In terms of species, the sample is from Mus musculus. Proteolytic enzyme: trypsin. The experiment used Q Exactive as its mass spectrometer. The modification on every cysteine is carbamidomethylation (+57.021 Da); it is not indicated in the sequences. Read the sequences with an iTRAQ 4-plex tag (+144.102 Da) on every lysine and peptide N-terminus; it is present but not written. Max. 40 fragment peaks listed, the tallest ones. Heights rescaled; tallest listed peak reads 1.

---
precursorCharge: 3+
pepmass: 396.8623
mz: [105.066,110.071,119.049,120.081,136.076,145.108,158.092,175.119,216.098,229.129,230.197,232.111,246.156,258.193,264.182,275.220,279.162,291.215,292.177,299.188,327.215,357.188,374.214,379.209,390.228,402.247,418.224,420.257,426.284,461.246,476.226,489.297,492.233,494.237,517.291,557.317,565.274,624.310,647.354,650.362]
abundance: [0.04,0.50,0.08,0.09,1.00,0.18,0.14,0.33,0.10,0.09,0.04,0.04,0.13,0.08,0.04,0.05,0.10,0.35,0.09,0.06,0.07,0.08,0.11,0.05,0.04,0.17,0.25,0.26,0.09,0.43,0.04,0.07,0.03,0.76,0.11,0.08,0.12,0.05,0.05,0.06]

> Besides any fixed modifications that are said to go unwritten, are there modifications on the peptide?
No, nothing to report.

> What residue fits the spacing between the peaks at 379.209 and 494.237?
The spacing of 115.028 matches aspartate (D), whose residue mass is 115.027.

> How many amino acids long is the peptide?
The peptide is 9 residues long.

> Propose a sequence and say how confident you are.
- FSDAYSQAR, 0.99

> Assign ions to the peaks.
- 175.119: y1
- 246.156: y2
- 374.214: y3
- 461.246: y4
- 624.310: y5
- 292.177: b1
- 379.209: b2
- 494.237: b3
- 565.274: b4
- 158.092: y1-NH3
- 229.129: y2-NH3
- 357.188: y3-NH3
- 476.226: b3-H2O
- 264.182: a1
- 216.098: int SQ
- 120.081: imm. F
- 136.076: imm. Y
- 145.108: tag ion